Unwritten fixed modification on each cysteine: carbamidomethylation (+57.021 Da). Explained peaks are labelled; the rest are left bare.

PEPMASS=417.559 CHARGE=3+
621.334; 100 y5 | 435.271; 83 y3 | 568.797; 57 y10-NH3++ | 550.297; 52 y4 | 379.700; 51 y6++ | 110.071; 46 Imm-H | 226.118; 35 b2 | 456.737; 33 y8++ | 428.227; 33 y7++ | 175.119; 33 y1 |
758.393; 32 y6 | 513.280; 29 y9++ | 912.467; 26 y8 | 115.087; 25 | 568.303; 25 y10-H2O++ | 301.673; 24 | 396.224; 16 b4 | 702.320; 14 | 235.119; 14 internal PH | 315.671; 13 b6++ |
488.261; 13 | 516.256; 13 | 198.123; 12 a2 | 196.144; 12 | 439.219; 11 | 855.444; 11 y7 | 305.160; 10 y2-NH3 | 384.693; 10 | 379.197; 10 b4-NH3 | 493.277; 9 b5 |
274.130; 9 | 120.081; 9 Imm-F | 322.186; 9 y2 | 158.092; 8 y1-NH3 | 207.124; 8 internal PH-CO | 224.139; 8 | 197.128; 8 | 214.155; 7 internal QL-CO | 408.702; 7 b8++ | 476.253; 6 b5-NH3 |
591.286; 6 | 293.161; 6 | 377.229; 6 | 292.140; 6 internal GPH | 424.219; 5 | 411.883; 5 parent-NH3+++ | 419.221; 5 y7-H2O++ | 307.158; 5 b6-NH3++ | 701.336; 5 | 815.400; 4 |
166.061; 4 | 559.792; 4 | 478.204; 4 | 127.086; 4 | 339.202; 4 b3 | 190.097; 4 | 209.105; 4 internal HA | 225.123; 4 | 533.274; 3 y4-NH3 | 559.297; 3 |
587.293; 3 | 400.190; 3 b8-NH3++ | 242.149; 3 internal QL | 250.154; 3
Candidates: {"PQLGPHADLFR": "99%"}
Explained intensity: 79%; Observed mass: 1249.655 Da

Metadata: This sample is of Homo sapiens origin. Fragmentation was done with HCD.